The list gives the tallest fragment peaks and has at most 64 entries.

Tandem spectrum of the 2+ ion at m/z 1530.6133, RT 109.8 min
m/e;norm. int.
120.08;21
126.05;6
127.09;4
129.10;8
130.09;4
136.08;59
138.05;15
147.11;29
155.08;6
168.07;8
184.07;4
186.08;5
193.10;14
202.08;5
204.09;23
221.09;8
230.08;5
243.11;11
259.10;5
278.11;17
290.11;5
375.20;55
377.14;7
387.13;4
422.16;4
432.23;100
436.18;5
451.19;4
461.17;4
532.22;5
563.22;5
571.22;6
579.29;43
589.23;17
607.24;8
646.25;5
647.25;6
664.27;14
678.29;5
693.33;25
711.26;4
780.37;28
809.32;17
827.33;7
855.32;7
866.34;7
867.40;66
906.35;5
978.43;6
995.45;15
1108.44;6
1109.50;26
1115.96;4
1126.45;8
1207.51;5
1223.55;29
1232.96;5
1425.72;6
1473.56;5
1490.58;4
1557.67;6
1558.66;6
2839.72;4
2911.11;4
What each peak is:
147.11: y1
375.20: y3
432.23: y4
579.29: y5
693.33: y6
780.37: y7
867.40: y8
995.45: y9
1109.50: y10
1223.55: y11
1557.67: y14
129.10: y1-H2O
130.09: y1-NH3
978.43: y9-NH3
127.09: internal GP-CO
155.08: internal GP
184.07: internal SN-H2O
202.08: internal SN
230.08: internal ND
243.11: internal NQ
259.10: internal GSN
278.11: internal YN
377.14: internal NDF
422.16: internal GSYN
436.18: internal SSNF
120.08: Imm-F
136.08: Imm-Y
Interpretation: [+42.0106]-GGSGSNFGGGGSYNDFGNYNNQSSNFGPMK (confidence 90%)
Modifications: acetylation on the N-terminus
Precursor mass error: -8.4 ppm
Bonds covered: 11 of 29
Source protein: Heterogeneous nuclear ribonucleoprotein A1 (HNRNPA1, P09651)
Protein positions: 300-329
Stretches of unproven order: G1-F16, G17-Y19, P28-M29

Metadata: Material from Homo sapiens was analysed. The sample: method: strong cation exchange fractionation; extract: strong cation exchange peptide fraction; fraction: SCX fraction 4. Fragmentation technique: HCD.